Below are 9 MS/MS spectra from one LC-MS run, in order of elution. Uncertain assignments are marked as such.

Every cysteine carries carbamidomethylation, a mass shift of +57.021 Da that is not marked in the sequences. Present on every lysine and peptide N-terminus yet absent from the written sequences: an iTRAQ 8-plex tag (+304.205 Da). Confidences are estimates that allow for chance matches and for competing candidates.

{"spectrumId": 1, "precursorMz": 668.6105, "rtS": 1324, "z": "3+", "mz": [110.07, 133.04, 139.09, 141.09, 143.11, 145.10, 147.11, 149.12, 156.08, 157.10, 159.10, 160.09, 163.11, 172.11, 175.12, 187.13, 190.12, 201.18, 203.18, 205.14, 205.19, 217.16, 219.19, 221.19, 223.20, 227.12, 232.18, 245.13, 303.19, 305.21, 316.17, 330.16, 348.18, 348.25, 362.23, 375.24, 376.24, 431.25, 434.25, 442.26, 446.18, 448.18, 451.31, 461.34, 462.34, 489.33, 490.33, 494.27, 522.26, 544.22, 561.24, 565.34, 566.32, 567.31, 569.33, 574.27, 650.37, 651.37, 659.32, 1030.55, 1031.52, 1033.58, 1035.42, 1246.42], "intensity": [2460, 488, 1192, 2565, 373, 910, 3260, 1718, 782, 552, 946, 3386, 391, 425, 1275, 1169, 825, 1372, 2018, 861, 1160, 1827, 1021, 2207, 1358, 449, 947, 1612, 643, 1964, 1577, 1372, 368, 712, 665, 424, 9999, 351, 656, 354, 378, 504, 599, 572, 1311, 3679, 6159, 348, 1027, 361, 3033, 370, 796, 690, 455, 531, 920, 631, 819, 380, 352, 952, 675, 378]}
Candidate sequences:
1. GCHVCSCYDPCER	possible
Peak labels: immonium H 110.07; immonium C(cam) 133.04; y1 175.12; b3^2+ 330.16; b1 362.23; y3-H2O 446.18; a2 494.27; b2 522.26; y4-NH3 544.22; y4 561.24; b3 659.32; y9 1246.42

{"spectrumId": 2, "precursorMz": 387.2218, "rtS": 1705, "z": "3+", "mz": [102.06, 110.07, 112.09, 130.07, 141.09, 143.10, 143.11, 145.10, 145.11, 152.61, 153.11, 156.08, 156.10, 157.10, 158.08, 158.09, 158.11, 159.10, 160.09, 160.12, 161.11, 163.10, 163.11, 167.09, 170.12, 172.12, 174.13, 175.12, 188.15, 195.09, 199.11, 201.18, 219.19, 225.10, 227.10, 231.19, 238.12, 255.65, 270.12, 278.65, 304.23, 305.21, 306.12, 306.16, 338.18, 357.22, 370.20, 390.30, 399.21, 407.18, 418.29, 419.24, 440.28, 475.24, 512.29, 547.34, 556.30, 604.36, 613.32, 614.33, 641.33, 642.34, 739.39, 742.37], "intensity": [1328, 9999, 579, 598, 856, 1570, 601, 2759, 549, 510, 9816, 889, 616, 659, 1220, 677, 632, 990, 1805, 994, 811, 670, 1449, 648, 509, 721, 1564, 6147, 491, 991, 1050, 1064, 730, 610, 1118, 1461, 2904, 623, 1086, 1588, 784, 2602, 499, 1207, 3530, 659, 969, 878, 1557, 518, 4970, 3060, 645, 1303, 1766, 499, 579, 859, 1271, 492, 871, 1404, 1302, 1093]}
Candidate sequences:
1. IEGHLMR	probable
Peak labels: immonium E 102.06; immonium H 110.07; immonium R-NH3 112.09; y1-NH3 158.09; y1 175.12; y4^2+ 278.65; y2 306.16; a1 390.30; b1 418.29; y3 419.24; b2 547.34; y4 556.30; b3 604.36; y5 613.32; y6 742.37

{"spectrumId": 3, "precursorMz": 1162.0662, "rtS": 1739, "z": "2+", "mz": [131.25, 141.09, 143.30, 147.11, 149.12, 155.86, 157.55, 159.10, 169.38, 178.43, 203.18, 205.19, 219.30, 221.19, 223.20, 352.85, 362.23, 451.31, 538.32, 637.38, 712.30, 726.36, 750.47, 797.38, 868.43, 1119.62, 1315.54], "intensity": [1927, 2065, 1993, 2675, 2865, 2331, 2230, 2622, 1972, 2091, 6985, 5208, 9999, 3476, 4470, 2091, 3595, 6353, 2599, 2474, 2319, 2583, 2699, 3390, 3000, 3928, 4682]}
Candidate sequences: no reliable match

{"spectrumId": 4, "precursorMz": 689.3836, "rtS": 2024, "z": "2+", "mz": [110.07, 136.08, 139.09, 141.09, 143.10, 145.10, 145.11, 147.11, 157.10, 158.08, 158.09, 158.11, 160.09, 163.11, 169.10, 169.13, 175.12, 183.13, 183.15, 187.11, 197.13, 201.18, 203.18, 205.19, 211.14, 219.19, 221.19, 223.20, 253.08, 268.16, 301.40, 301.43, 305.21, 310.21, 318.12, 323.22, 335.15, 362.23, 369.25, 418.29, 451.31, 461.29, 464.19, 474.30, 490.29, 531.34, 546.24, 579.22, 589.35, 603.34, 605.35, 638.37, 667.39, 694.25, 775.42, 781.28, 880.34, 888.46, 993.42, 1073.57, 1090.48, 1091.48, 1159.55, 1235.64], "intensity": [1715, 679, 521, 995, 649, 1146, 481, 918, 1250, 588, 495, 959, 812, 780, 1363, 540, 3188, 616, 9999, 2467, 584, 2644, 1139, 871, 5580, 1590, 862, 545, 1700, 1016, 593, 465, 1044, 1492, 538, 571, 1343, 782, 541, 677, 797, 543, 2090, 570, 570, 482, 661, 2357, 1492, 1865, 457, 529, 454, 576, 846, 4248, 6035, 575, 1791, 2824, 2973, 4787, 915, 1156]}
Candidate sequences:
1. GQVADELVSR	likely
Peak labels: y1-NH3 158.09; y1 175.12; tag ion 305.21; b1 362.23; y4 474.30; b2 490.29; b3 589.35; y5 603.34; b5 775.42; y8 888.46

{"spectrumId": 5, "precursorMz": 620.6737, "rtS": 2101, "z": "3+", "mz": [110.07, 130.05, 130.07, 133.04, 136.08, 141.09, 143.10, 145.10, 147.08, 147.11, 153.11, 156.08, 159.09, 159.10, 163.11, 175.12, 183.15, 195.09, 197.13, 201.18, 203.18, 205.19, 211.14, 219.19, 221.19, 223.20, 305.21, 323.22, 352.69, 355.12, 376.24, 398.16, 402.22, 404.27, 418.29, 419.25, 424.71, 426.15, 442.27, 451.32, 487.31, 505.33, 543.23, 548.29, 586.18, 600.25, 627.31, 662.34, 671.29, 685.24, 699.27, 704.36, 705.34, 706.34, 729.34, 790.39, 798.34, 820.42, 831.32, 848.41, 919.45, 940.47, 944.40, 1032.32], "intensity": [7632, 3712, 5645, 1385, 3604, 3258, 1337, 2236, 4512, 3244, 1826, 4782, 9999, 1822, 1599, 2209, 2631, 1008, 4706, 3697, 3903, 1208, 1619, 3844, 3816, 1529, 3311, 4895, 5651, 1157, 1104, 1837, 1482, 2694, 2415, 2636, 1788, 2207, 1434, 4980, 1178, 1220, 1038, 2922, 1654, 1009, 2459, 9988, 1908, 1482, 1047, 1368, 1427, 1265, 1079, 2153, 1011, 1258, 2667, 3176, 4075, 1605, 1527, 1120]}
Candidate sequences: unidentified

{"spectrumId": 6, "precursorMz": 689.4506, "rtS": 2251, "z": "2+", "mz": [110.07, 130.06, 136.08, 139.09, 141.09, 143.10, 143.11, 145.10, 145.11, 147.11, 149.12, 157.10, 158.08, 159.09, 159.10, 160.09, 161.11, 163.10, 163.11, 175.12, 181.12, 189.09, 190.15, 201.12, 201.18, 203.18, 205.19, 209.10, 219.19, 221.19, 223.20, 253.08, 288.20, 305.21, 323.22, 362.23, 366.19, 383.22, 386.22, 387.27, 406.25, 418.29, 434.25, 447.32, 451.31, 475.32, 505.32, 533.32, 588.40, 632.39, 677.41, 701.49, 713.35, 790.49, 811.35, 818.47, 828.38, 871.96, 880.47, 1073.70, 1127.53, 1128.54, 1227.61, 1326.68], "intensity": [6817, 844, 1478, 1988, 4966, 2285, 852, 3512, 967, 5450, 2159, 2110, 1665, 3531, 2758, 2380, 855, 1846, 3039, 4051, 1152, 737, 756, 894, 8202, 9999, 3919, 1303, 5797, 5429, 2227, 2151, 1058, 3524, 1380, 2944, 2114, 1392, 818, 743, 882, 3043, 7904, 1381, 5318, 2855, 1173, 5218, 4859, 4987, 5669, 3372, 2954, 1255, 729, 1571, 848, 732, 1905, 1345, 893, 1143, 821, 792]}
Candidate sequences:
1. GILIPEK	possible
Peak labels: b1 362.23; a2 447.32; y1 451.31; b2 475.32; b3 588.40; y3 677.41; b4 701.49; y4 790.49

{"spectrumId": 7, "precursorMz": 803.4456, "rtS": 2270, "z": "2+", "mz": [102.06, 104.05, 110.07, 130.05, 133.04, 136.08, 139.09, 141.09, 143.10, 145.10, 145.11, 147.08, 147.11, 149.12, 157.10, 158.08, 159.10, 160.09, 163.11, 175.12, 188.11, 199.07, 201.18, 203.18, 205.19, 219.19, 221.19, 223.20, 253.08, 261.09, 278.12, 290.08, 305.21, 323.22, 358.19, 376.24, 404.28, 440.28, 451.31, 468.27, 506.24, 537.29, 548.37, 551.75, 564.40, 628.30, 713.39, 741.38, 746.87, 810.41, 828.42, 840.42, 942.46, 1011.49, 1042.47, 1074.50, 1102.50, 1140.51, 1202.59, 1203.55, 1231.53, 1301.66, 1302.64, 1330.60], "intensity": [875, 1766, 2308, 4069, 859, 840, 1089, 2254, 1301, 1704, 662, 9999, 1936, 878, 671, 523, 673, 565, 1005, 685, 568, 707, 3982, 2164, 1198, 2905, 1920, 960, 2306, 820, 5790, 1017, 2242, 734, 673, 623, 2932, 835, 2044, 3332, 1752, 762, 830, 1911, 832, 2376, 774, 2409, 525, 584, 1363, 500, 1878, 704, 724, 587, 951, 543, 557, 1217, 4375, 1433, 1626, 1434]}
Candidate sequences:
1. VCFESDLK	possible
Peak labels: immonium E 102.06; immonium C(cam) 133.04; tag ion 305.21; b1 404.28; y1 451.31; y2 564.40; b4 840.42; b6 1042.47; y7 1202.59

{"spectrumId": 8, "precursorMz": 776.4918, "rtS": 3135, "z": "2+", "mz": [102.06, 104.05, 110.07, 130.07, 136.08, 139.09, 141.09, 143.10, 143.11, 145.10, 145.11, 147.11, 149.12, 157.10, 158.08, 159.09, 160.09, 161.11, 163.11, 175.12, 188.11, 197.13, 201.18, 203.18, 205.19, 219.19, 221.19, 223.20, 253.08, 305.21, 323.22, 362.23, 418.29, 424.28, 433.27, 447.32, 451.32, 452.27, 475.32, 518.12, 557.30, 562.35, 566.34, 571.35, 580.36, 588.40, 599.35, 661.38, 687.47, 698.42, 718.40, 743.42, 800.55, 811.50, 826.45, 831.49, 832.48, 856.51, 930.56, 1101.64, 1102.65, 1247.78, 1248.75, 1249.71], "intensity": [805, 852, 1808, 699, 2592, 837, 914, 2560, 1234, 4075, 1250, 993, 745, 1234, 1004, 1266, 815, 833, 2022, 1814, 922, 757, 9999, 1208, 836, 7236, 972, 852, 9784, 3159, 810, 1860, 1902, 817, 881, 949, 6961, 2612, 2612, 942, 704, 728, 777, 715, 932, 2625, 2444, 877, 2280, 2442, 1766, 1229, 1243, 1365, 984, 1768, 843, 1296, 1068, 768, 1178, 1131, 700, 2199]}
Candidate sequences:
1. GLIVLWDK	probable
Peak labels: immonium W 159.09; tag ion 305.21; b1 362.23; a2 447.32; y1 451.32; b2 475.32; y2 566.34; b3 588.40; b4 687.47; b5 800.55; b7 1101.64

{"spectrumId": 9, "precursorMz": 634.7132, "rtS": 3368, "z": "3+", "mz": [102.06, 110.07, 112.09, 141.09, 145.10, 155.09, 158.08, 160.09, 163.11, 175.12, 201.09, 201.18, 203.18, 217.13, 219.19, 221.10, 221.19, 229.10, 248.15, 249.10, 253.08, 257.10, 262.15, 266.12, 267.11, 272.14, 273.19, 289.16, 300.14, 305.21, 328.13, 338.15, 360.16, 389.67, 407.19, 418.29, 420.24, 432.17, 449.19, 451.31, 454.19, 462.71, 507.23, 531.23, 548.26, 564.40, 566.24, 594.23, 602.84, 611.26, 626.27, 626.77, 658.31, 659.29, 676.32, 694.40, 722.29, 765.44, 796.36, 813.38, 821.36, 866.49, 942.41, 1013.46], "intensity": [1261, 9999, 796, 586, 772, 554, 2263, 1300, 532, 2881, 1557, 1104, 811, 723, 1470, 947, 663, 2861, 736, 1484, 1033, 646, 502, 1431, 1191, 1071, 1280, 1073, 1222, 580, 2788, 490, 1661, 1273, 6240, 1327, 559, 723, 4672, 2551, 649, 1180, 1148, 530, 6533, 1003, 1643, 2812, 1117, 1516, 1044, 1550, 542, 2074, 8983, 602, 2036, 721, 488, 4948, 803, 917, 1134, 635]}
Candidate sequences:
1. IFEATPFDILK	likely
Peak labels: immonium E 102.06; tag ion 305.21; b1 418.29; y1 451.31; y2 564.40; b3 694.40; b4 765.44; b5 866.49

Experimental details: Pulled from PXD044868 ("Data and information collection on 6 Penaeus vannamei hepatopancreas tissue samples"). The sample was taken from Penaeus vannamei. Experimental condition: material: hepatopancreas; treatment: white spot syndrome virus infection; time: 12 h post infection. Protein cleavage by trypsin. Instrument | Q Exactive HF.